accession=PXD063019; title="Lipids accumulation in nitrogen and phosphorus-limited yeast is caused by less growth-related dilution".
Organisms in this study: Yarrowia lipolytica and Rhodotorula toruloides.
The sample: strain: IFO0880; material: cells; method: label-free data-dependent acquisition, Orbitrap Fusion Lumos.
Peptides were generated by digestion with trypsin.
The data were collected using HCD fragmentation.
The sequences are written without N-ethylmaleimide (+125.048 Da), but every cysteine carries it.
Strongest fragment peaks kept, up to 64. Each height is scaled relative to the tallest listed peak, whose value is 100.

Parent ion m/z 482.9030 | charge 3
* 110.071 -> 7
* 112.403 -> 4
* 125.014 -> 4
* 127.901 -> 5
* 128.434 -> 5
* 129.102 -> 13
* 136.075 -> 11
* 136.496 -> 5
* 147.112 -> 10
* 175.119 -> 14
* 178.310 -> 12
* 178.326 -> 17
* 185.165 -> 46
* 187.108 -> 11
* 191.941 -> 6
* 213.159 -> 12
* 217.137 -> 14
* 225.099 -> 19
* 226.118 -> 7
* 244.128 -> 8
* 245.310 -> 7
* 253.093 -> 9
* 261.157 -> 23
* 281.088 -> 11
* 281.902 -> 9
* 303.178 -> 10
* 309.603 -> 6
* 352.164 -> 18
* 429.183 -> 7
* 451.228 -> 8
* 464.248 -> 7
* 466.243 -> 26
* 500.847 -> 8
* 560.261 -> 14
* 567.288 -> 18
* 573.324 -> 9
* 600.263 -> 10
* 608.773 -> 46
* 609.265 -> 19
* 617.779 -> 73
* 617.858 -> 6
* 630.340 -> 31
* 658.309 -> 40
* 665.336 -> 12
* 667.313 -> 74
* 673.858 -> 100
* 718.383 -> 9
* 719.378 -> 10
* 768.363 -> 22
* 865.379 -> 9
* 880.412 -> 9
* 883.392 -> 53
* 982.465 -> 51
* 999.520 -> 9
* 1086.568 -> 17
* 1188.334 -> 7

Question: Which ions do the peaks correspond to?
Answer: {"175.119": "y1+", "303.178": "y2+", "466.243": "y3+", "567.288": "y4+", "768.363": "y6+", "883.392": "y7+", "982.465": "y8+", "560.261": "y9++", "617.779": "y10++", "667.313": "y11++", "213.159": "b2+", "880.412": "b8+", "865.379": "y7-H2O+", "608.773": "y10-H2O++", "609.265": "y10-NH3++", "658.309": "y11-H2O++", "185.165": "a2+", "225.099": "internal-DH-CO", "253.093": "internal-DH", "352.164": "internal-VDH", "451.228": "internal-VDHV", "110.071": "immonium H", "136.075": "immonium Y"}

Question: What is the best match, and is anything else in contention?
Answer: IVDHVDSNTYQR
Confidence: 99%